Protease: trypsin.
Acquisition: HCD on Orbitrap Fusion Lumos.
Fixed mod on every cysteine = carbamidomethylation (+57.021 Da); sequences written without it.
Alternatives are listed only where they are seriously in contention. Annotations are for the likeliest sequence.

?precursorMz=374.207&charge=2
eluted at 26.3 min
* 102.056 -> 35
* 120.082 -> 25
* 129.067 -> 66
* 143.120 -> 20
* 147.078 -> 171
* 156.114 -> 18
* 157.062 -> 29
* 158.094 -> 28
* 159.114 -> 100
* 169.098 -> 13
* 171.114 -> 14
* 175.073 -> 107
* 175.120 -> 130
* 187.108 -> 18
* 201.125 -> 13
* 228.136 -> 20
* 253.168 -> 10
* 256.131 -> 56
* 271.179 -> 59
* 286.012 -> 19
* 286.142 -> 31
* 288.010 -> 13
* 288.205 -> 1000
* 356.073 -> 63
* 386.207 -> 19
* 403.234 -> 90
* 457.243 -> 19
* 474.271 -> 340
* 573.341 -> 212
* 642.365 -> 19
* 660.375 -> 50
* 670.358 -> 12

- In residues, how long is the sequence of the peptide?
  7 residues in total.

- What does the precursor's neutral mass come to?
  Neutral mass: 746.399 Da; formula: (m/z − 1.00728) × 2.

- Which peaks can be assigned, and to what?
  y1 +R 175.120; y2 +L 288.205; y3 +D 403.234; y4 +A 474.271; y5 +V 573.341; y6 +S 660.375; b2 +SS 175.073; y1-NH3 158.094; y2-NH3 271.179; y3-NH3 386.207; y4-NH3 457.243; y6-H2O 642.365; b2-H2O 157.062; b3-H2O 256.131; a2 147.078; int. VA-CO 143.120; int. SV-CO 159.114; int. SV-H2O 169.098; int. VA 171.114; int. SV 187.108; int. VAD 286.142

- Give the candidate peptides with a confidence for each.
  SSVADLR
How sure: near certain, 99%

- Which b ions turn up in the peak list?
  b2.

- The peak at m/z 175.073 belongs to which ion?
  m/z 175.073 represents b2, namely the first 2 residues (SS), charge 1+.

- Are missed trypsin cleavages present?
  Zero.